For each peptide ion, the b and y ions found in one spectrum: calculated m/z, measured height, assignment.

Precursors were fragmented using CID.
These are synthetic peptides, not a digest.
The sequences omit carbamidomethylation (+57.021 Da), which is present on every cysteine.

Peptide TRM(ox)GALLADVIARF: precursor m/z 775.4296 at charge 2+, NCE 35
258.156	3	b2
322.187	1	y2
380.213	1	b7++
393.224	2	y3
396.224	1	y7++
405.191	1	b3
462.213	1	b4
473.245	3	b9++
506.309	4	y4
509.308	3	y9++
522.779	2	b10++
533.250	1	b5
573.338	1	y11++
579.321	2	b11++
605.377	100	y5
614.840	2	b12++
646.334	3	b6
646.855	3	y12++
692.890	35	b13++
720.404	9	y6
724.906	5	y13++
759.418	3	b7
791.441	7	y7
830.455	2	b8
904.525	9	y8
945.482	49	b9
1017.609	7	y9
1044.551	6	b10
1088.646	2	y10
1145.668	7	y11
1157.635	5	b11
1228.672	11	b12
1292.703	6	y12
1384.773	1	b13

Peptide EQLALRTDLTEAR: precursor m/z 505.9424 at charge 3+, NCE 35
175.119	1	y1
188.103	1	y3++
238.627	2	y4++
246.156	6	y2
258.108	3	b2
295.169	4	y5++
352.682	1	y6++
356.211	1	b6++
371.193	2	b3
375.199	10	y3
403.206	2	y7++
406.735	1	b7++
442.230	1	b4
464.248	2	b8++
476.246	20	y4
481.257	100	y8++
520.790	1	b9++
537.799	88	y9++
555.314	1	b5
571.314	1	b10++
573.317	60	y10++
589.330	13	y5
629.859	34	y11++
635.836	4	b11++
671.354	1	b12++
704.357	4	y6
805.405	5	y7
927.489	1	b8
1040.573	1	b9

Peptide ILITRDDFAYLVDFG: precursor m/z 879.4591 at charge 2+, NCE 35
338.135	6	y3
340.259	1	b3
414.235	1	b7++
437.203	7	y4
441.307	1	b4
523.287	1	b9++
550.287	15	y5
597.408	6	b5
604.819	20	b10++
659.309	1	y11++
661.361	62	b11++
710.895	61	b12++
713.350	18	y6
766.375	29	y13++
768.409	100	b13++
784.388	8	y7
822.917	1	y14++
827.462	10	b7
841.943	38	b14++
931.456	2	y8
974.531	16	b8
1045.568	39	b9
1046.483	27	y9
1161.510	1	y10
1208.631	57	b10
1317.611	1	y11
1321.715	32	b11
1418.659	1	y12
1420.783	26	b12
1531.743	1	y13
1535.810	8	b13

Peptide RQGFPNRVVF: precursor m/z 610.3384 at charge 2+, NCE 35
265.155	7	y2
285.167	4	b2
293.658	1	b5++
342.188	3	b3
364.223	1	y3
366.214	1	y6++
428.730	78	b7++
468.259	2	y8++
478.265	41	b8++
489.257	40	b4
520.324	6	y4
527.799	100	b9++
532.288	1	y9++
586.310	4	b5
634.367	5	y5
700.353	11	b6
731.420	19	y6
856.454	1	b7
878.488	5	y7
935.510	25	y8
955.522	1	b8
1054.590	1	b9
1063.568	29	y9

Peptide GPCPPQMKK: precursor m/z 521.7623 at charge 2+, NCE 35
147.113	1	y1
155.081	2	b2
275.208	3	y2
315.112	37	b3
316.183	4	y5++
364.710	2	y6++
406.248	5	y3
412.165	4	b4
444.725	25	y7++
448.710	3	b8++
493.252	9	y8++
509.218	13	b5
534.307	2	y4
631.360	6	y5
637.276	5	b6
728.412	100	y6
768.317	8	b7
888.443	12	y7
896.412	11	b8